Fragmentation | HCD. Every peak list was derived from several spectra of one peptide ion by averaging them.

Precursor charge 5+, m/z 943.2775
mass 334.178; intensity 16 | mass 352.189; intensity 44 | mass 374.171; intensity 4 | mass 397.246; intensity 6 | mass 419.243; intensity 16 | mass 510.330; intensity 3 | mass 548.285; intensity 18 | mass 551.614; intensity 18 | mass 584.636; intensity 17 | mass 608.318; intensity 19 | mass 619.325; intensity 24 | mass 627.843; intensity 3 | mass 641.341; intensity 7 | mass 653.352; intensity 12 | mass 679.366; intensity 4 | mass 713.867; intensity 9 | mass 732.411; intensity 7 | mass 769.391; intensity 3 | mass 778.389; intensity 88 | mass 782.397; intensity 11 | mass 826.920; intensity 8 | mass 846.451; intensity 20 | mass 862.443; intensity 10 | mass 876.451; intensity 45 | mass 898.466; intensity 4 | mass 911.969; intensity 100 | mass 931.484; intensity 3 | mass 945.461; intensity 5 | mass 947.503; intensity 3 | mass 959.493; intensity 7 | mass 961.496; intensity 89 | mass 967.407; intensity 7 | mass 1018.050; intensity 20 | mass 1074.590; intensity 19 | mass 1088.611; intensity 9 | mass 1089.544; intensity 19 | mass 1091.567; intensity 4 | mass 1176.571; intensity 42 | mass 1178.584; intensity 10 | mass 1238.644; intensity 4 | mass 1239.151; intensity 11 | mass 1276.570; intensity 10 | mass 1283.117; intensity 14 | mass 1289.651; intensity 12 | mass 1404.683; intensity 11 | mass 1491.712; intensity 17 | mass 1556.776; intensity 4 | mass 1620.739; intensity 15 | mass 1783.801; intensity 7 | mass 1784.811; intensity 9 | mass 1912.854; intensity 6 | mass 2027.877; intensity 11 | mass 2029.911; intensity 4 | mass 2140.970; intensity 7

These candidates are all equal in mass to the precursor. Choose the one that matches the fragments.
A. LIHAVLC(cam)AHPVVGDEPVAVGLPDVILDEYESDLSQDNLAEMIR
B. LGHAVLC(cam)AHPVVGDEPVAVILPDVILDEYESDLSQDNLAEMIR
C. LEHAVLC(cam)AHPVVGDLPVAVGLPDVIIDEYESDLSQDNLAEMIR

Option: B; peptide: LGHAVLC(cam)AHPVVGDEPVAVILPDVILDEYESDLSQDNLAEMIR. Totals of matched b and y ions: 19 for A, 30 for B and 19 for C.

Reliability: 99%
Peak identities: 419.24 = y3, 548.29 = y4, 619.33 = y5, 732.41 = y6, 846.45 = y7, 961.50 = y8, 1089.54 = y9, 1176.57 = y10, 1289.65 = y11, 1404.68 = y12, 1491.71 = y13, 1620.74 = y14, 1783.80 = y15, 1912.85 = y16, 2027.88 = y17, 2140.97 = y18, 1283.12 = y22(2+), 959.49 = b9, 627.84 = b12(2+), 713.87 = b14(2+), 778.39 = b15(2+), 826.92 = b16(2+), 551.61 = b16(3+), 876.45 = b17(2+), 584.64 = b17(3+), 911.97 = b18(2+), 608.32 = b18(3+), 641.34 = b19(3+), 1018.05 = b20(2+), 1074.59 = b21(2+), 769.39 = b15-H2O(2+), 931.48 = a9, 374.17 = internal EMI, 653.35 = internal PDVILD, 1784.81 = y15+i